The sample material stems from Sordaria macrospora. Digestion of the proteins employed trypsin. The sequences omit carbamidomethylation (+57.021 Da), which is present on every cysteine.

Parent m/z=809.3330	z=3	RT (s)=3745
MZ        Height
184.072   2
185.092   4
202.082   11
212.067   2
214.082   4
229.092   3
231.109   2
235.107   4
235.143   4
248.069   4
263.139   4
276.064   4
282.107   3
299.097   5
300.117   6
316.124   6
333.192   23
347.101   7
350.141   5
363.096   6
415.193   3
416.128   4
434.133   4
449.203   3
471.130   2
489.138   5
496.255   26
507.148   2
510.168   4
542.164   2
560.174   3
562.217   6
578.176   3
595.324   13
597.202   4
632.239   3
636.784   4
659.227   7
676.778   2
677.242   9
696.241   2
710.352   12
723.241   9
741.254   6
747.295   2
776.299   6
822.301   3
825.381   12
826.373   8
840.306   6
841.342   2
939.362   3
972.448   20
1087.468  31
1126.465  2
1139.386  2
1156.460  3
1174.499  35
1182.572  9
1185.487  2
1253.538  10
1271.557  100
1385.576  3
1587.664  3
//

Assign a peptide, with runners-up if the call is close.
GSSCDAYVSNNPSDFDDVYWK, 99%

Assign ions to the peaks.
y2+ (333.192), y3+ (496.255), y4+ (595.324), y5+ (710.352), y6+ (825.381), y7+ (972.448), y8+ (1087.468), y9+ (1174.499), y10+ (1271.557), y11+ (1385.576), b5+ (507.148), b6+ (578.176), b7+ (741.254), b8+ (840.306), y10-H2O+ (1253.538), b3-H2O+ (214.082), b5-H2O+ (489.138), b6-H2O+ (560.174), b7-H2O+ (723.241), b8-H2O+ (822.301), internal SN-H2O (184.072), internal PS (185.092), internal SN (202.082), internal NN (229.092), internal AY (235.107), internal YV-CO (235.143), internal SC (248.069), internal YV (263.139), internal CD (276.064), internal PSD-H2O (282.107), internal PSD (300.117), internal SNN (316.124), internal CDA (347.101), internal SCD (363.096), internal VSNN (415.193), internal SCDA (434.133), internal DAYV (449.203), internal CDAY (510.168), internal PSDFD (562.217), internal PSDFDD (677.242)

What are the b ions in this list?
b5, b6, b7 and b8.

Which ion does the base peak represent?
m/z 1271.557 represents y10+, namely the last 10 residues (PSDFDDVYWK), charge 1+.

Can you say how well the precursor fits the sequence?
Theory gives m/z 809.3341; the error is then -1.4 ppm.